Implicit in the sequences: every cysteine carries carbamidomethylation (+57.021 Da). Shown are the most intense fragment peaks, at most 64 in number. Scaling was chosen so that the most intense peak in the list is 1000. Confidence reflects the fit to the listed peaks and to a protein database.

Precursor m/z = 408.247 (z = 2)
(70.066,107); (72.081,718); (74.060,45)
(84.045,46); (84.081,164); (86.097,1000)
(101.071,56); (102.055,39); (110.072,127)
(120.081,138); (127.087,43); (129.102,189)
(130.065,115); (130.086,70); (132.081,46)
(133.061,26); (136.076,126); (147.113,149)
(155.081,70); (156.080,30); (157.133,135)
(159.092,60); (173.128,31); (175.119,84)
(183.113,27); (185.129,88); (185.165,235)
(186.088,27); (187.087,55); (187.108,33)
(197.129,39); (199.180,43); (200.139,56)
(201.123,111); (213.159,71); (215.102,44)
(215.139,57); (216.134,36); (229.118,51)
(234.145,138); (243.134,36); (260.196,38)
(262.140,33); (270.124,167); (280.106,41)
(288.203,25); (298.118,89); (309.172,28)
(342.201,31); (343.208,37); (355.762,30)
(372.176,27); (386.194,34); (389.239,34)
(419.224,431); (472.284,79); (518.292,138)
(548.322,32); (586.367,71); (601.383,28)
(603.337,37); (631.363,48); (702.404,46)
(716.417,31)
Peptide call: LALEEIK
Estimated confidence: 0.90
Modifications: none
Chemical formula: C37H66N8O12
Residues the ladder does not order: L3-E4
Assignments: {"84.045": "E-H2O immonium", "84.081": "K-NH3 immonium", "86.097": "L/I immonium", "102.055": "E immonium", "129.102": "y1-H2O", "130.086": "y1-NH3", "147.113": "y1", "157.133": "a2", "185.129": "b2", "260.196": "y2", "372.176": "int(LEE)", "389.239": "y3", "631.363": "y5", "702.404": "y6"}

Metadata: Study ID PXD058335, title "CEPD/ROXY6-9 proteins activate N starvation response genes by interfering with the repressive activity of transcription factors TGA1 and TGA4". The sample was prepared from Arabidopsis thaliana. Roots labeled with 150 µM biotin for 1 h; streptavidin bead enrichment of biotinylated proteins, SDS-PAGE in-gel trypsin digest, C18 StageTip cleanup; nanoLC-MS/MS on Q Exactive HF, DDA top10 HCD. Sample details: strain: Col-0; material: root; treatment: biotin 150 µM, 1 h; extract: streptavidin pull-down of biotinylated proteins. Proteolysis was carried out with trypsin. The data come from Q Exactive HF. Multiply charged fragments may be listed at their singly charged m/z, since the data were charge-deconvoluted.